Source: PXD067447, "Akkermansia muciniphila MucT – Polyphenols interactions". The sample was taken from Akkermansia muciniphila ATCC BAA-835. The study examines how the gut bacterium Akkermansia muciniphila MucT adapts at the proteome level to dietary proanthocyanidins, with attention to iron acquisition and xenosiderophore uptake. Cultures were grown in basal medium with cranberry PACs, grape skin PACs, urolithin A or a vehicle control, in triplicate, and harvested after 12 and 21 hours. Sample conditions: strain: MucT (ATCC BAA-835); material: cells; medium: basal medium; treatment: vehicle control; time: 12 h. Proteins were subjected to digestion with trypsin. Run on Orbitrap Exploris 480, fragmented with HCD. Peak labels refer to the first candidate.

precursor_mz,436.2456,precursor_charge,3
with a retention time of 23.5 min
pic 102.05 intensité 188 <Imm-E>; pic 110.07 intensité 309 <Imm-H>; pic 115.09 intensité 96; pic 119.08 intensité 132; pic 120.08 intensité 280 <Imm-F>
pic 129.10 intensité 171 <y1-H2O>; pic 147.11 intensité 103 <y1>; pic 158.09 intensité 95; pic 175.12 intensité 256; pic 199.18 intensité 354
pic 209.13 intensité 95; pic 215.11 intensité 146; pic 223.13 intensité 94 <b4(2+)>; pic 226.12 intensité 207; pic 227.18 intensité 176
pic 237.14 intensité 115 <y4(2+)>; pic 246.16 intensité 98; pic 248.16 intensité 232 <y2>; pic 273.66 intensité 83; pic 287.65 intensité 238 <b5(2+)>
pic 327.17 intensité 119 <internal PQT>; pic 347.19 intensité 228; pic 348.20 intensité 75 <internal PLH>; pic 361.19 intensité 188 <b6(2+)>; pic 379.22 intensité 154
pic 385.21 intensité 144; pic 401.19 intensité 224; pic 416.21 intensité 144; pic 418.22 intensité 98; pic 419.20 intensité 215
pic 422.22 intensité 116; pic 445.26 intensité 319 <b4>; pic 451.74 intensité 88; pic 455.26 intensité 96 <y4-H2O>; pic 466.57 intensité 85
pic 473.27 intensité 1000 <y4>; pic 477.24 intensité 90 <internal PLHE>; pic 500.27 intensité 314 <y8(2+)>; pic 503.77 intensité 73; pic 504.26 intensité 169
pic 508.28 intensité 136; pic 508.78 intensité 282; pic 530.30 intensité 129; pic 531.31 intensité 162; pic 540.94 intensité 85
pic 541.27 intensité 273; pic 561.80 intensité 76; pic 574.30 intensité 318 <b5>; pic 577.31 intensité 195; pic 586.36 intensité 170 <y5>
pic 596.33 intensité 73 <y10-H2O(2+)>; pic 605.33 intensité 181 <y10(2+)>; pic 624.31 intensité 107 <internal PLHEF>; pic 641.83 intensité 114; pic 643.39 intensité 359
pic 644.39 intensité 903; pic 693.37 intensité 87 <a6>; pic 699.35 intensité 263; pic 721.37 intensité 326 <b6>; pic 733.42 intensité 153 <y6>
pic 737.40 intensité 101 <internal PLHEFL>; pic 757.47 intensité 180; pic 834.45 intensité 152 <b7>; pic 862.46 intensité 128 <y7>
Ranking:
1) PPLHEFLPQTK [firm, 99%]
Calculated monoisotopic mass: 1305.7081 Da | Precursor mass error: +5.2 ppm | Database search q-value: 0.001 | From protein: Pyruvate, phosphate dikinase (Amuc_1974, B2UNS1) | Position in protein: 661-671 | Precursor neutral mass: 1305.715 Da | Cleavage: one end was not made by the enzyme | Residues whose order the peaks leave open: P2-L3, P8-Q9